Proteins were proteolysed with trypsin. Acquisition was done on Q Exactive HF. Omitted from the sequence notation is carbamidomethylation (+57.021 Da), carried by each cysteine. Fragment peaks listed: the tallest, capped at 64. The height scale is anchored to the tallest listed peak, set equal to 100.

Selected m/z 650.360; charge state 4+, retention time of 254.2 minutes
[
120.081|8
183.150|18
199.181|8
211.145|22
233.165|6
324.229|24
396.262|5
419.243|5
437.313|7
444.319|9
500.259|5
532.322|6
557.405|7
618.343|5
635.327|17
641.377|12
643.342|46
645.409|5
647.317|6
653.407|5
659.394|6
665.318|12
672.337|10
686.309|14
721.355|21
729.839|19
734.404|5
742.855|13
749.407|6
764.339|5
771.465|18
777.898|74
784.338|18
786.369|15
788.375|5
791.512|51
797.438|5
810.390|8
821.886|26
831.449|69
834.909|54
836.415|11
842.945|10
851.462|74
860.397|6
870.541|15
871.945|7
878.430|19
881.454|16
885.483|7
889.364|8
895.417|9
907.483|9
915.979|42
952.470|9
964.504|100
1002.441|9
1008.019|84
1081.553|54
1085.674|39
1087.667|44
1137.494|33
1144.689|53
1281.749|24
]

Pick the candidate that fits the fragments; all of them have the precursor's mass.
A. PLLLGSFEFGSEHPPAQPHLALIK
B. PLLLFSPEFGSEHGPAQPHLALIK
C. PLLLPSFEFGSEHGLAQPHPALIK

B; PLLLFSPEFGSEHGPAQPHLALIK. Matched b and y fragment ions: 9 for A, 19 for B and 12 for C.

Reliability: firm, 99%
Assignments:
m/z 120.081: immonium F
m/z 183.150: a2+
m/z 211.145: b2+
m/z 324.229: b3+
m/z 396.262: y7++
m/z 419.243: internal PHLA
m/z 437.313: b4+
m/z 444.319: y4+
m/z 532.322: internal PHLAL
m/z 557.405: y5+
m/z 641.377: y12++
m/z 643.342: y18+++
m/z 645.409: internal PHLALI
m/z 653.407: b6-H2O+
m/z 672.337: y19+++
m/z 749.407: y14++
m/z 791.512: y7+
m/z 842.945: y16-NH3++
m/z 851.462: y16++
m/z 907.483: y17-NH3++
m/z 915.979: y17++
m/z 964.504: y18++
m/z 1008.019: y19++
m/z 1081.553: y20++
m/z 1087.667: y10+
m/z 1144.689: y11+
m/z 1281.749: y12+